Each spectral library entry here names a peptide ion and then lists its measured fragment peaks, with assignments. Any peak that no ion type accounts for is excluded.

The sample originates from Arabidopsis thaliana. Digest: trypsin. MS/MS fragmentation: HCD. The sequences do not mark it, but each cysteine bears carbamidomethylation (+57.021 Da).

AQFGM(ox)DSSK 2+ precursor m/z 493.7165
m/z 120.080, intensità 28 <F immonium>
m/z 129.102, intensità 82 <y1-H2O>
m/z 130.086, intensità 23 <y1-NH3>
m/z 147.112, intensità 47 <y1>
m/z 183.076, intensità 54 <b2-NH3>
m/z 200.103, intensità 43 <b2>
m/z 216.134, intensità 16 <y2-H2O>
m/z 234.145, intensità 100 <y2>
m/z 321.175, intensità 35 <y3>
m/z 436.207, intensità 17 <y4>
m/z 576.261, intensità 50 <y6-CH4SO>
m/z 640.258, intensità 22 <y6>
m/z 723.330, intensità 98 <y7-CH4SO>
m/z 787.328, intensità 47 <y7>
Est. probability: 0.99

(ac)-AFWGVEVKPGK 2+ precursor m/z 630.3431
m/z 120.080, intensità 51 <F immonium>
m/z 129.102, intensità 29 <y1-H2O>
m/z 147.112, intensità 5 <y1>
m/z 157.097, intensità 12 <GV internal>
m/z 159.091, intensità 100 <W immonium>
m/z 201.123, intensità 3 <VE-CO internal>
m/z 204.134, intensità 7 <y2>
m/z 228.170, intensità 10 <VK internal>
m/z 229.118, intensità 5 <VE internal>
m/z 244.108, intensità 10 <WG internal>
m/z 261.124, intensità 10 <b2>
m/z 283.176, intensità 5 <y3-H2O>
m/z 286.139, intensità 31 <GVE internal>
m/z 301.187, intensità 49 <y3>
m/z 306.161, intensità 8 <FW-CO internal>
m/z 328.187, intensità 3 <VEV internal>
m/z 334.155, intensità 7 <FW internal>
m/z 343.176, intensità 3 <WGV internal>
m/z 357.214, intensità 6 <EVK internal>
m/z 385.208, intensità 18 <GVEV internal>
m/z 391.177, intensità 4 <FWG internal>
m/z 411.271, intensità 4 <y4-H2O>
m/z 419.208, intensità 3 <a3>
m/z 429.282, intensità 17 <y4>
m/z 447.203, intensità 9 <b3>
m/z 472.219, intensità 9 <WGVE internal>
m/z 491.775, intensità 3 <y9-NH3^2>
m/z 504.224, intensità 15 <b4>
m/z 528.350, intensità 8 <y5>
m/z 639.381, intensità 3 <y6-H2O>
m/z 657.392, intensità 12 <y6>
m/z 756.460, intensità 10 <y7>
m/z 795.474, intensità 3 <y8-H2O>
m/z 813.482, intensità 43 <y8>
m/z 999.560, intensità 10 <y9>
Est. probability: 0.99

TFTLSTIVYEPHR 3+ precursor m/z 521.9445
m/z 136.075, intensità 23 <Y immonium>
m/z 175.118, intensità 28 <y1>
m/z 187.144, intensità 39 <TL-CO internal>
m/z 215.139, intensità 24 <TL internal>
m/z 221.128, intensità 100 <a2>
m/z 235.119, intensità 8 <PH internal>
m/z 249.124, intensità 28 <b2>
m/z 284.161, intensità 16 <TLS-H2O internal>
m/z 302.171, intensità 10 <TLS internal>
m/z 332.160, intensità 11 <b3-H2O>
m/z 392.204, intensità 13 <y3-NH3>
m/z 409.231, intensità 72 <y3>
m/z 445.247, intensità 8 <b4-H2O>
m/z 538.270, intensità 15 <y4>
m/z 701.336, intensità 81 <y5>
m/z 746.407, intensità 7 <b7-H2O>
m/z 800.405, intensità 74 <y6>
m/z 913.492, intensità 13 <y7>
m/z 1101.564, intensità 35 <y9>
Est. probability: 0.99

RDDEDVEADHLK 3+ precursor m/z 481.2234
m/z 129.102, intensità 66 <y1-H2O>
m/z 130.086, intensità 22 <y1-NH3>
m/z 147.113, intensità 42 <y1>
m/z 387.163, intensità 14 <b3>
m/z 516.209, intensità 15 <b4>
m/z 583.316, intensità 12 <y5>
m/z 631.233, intensità 100 <b5>
m/z 712.362, intensità 15 <y6>
m/z 730.311, intensità 10 <b6>
Est. probability: 0.99